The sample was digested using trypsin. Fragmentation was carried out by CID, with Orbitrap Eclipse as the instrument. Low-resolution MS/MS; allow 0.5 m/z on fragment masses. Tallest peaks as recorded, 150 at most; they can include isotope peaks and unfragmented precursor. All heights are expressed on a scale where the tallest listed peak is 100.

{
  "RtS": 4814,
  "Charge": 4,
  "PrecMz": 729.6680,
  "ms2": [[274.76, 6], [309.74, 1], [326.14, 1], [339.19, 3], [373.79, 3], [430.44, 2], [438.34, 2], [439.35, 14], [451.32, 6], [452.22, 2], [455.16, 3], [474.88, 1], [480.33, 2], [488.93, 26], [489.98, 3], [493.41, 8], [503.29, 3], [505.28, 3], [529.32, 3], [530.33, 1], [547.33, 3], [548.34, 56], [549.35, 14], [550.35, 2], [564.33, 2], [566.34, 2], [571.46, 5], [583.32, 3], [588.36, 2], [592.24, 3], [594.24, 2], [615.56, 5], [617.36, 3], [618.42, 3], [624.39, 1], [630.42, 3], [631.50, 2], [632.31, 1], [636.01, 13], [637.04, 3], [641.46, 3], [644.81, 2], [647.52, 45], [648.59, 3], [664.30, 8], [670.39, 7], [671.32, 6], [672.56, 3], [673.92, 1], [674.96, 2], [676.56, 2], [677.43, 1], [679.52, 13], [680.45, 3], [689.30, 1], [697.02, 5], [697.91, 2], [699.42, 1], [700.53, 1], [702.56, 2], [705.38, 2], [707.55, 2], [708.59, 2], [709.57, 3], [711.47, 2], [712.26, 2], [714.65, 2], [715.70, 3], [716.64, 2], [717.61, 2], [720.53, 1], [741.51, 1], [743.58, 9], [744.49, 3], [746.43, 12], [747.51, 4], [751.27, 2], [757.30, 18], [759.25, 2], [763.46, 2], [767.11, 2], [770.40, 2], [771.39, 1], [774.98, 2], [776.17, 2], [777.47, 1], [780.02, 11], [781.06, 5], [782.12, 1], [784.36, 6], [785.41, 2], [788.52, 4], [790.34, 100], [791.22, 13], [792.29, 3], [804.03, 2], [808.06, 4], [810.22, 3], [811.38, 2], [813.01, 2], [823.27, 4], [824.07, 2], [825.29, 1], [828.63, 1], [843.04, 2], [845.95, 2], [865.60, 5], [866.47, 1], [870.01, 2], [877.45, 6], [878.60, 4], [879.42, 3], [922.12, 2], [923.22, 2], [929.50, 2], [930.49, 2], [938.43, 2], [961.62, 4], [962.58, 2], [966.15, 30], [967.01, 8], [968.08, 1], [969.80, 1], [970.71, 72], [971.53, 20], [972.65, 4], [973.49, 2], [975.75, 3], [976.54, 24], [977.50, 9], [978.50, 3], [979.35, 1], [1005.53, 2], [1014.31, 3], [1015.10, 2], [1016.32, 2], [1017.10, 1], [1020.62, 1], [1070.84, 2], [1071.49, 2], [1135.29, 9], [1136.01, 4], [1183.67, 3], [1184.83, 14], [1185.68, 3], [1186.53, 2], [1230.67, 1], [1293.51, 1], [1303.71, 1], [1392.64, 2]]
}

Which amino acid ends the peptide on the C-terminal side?
That is lysine (K).

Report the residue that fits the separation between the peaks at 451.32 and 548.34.
The spacing of 97.02 matches proline (P), whose residue mass is 97.05.

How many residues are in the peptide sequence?
The peptide has 21 residues.

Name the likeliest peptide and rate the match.
[TMTpro]-SLLQMVPLDEGASERPLQVPK[TMTpro] - very strong, 99%

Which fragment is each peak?
b5++ (439.35); y1 (451.32); y1 isotope (452.22); b6++ (488.93); b2 (505.28); y2 (548.34); y2 isotope (549.35); y3-NH3 (630.42); y3-NH3 isotope (631.50); y8++ (636.01); y3 or y15+++ (647.52); y9++ (679.52); y11++ (743.58); b4 (746.43); b4 isotope (747.51); b12++ (780.02); y12++ (808.06); y13++ (865.60); b5 (877.45); b5 isotope (878.60); y14++ (922.12); b15++ (966.15); y15++ (970.71); b6 (976.54); b6 isotope (977.50); b18++ (1135.29); b19++ (1184.83)

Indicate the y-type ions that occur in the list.
y1, y2, y8, y9, y11, y12, y13, y14 and y15.

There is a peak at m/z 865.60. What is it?
The identity of the m/z 865.60 peak is y13++: the last 13 residues (DEGASERPLQVPK), charge 2+.

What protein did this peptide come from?
Inositol polyphosphate 5-phosphatase OCRL (OCRL, Q01968), residues 716 to 736.